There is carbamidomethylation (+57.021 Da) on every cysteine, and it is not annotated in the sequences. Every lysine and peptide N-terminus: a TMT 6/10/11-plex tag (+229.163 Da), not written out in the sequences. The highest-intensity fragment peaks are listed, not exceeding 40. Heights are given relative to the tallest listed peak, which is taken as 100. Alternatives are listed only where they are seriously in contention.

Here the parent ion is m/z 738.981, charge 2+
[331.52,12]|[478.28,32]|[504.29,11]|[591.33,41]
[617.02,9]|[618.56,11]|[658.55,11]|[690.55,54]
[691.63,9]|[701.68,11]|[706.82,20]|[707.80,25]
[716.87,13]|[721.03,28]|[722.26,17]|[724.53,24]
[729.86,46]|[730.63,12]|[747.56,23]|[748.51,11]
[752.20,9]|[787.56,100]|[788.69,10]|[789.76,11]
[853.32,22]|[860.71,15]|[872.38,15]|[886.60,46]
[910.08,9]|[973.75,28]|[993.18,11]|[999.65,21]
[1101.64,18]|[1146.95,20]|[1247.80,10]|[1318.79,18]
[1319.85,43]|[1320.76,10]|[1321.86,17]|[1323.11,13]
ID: TFLVGLIQK
Match probability: 99%
Chemical formula: C65[13C]8H123N13[15N]2O16 | Theoretical neutral mass: 1475.9481 Da | Explained intensity: 57% | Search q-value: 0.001 | Organism: Homo sapiens | Neutral mass: 1475.947 Da | Specificity: one end was not made by the enzyme | Order not shown by the fragments: none
Fragment ions:
ion	m/z
y5	787.56
b4	690.55
y6	886.60
prec-H2O^2	729.86
b3	591.33
b2	478.28
b7	973.75
b5	747.56
y7	999.65
y8	1146.95
b8	1101.64
b6	860.71
b1	331.52
y2	504.29
b5 iso1	748.51
y5 iso1	788.69
b4 iso1	691.63

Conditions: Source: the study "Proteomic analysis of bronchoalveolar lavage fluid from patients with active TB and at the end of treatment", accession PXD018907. The sample derives from Homo sapiens. Conditions of this sample: material: bronchoalveolar lavage fluid supernatant; mixed groups: active TB pretreatment and end of treatment in one TMT set; extract: albumin and IgG depleted, C18 StageTip fractionated peptides; fraction: fraction 10. Digest: trypsin. Spectra were acquired by CID fragmentation; the instrument was Orbitrap Fusion Lumos. Fragments were measured at unit resolution, so match them within 0.5 m/z.